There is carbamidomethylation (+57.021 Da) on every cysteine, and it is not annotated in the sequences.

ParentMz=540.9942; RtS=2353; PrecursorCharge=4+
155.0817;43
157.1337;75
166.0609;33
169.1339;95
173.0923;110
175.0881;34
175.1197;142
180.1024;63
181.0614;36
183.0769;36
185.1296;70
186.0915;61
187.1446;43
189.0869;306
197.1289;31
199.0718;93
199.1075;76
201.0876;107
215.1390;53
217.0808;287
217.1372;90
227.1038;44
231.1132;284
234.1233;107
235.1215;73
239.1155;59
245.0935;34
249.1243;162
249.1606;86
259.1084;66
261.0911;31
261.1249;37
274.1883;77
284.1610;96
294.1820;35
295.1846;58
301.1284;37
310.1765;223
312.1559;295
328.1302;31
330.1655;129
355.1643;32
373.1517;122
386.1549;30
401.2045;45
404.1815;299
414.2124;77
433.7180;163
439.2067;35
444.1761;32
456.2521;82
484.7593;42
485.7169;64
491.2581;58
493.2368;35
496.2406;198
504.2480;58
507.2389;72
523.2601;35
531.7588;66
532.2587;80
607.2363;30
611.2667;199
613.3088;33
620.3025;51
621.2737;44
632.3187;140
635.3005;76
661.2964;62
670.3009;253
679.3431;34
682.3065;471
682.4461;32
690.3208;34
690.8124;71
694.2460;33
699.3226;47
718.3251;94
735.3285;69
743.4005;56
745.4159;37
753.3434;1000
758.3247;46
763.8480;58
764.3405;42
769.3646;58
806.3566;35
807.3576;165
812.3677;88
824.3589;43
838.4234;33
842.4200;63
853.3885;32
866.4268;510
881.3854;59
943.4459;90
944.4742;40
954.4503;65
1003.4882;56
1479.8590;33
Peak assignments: 866.4268 is y7, 433.7180 is y7(2+), 249.1243 is a2, 175.1197 is y1, 632.3187 is y5, 373.1517 is b3-H2O, 812.3677 is y13(2+), 635.3005 is y10(2+), 690.8124 is y11-NH3(2+), 259.1084 is b2-H2O, 504.2480 is y4, 763.8480 is y12(2+), 769.3646 is y6, 1003.4882 is y8, 699.3226 is y11(2+), 493.2368 is y8-H2O(2+), 690.3208 is y11-H2O(2+)
Assignment: EFNFPEQHEHPHQSNQR (very strong)
Modifications: none; Molecular formula: C93H129N31O30; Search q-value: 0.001; Observed mass: 2159.948 Da; Termini: one end was not made by the enzyme; Order not fixed by the main ion series: E1-F4, H8-E9, S14-Q16

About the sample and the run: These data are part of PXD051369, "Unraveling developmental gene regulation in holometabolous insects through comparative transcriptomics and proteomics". The sample under study is from Bombyx mori. Sample details: material: whole animal; time: egg, freshly laid (white); stage: egg. Protein digestion was performed with trypsin. Measured on Orbitrap Exploris 480 (HCD).